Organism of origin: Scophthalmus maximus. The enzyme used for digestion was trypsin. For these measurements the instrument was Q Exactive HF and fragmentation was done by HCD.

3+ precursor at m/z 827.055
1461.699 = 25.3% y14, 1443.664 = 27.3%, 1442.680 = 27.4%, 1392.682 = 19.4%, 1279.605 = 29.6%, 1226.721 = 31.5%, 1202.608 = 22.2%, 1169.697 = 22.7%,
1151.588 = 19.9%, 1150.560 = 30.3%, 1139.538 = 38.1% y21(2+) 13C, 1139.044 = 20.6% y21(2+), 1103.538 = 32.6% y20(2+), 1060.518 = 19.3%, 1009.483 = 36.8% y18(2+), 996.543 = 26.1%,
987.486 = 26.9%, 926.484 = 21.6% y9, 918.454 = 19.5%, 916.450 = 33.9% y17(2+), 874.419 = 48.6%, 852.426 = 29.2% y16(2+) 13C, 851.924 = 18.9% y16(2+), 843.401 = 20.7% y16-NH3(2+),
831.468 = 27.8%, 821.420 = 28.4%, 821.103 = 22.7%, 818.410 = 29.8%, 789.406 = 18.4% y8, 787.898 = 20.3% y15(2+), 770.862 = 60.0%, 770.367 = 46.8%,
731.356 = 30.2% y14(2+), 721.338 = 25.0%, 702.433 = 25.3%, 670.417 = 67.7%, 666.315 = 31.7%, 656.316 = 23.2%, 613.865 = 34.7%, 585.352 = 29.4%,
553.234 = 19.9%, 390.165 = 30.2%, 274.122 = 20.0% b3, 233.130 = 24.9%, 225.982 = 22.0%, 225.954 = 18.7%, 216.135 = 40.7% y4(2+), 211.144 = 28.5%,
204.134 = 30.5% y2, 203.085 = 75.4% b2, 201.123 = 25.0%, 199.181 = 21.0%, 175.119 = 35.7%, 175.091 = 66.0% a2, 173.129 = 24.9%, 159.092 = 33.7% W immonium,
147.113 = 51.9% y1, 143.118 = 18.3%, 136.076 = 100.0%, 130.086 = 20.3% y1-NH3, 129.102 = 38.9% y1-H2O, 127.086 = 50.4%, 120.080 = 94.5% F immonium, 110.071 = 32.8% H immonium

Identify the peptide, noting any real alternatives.
* AMASTWEQLATSFEHSDGVNIGK, almost certain

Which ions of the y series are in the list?
y1, y2, y4, y8, y9, y14, y15, y16, y17, y18, y20 and y21.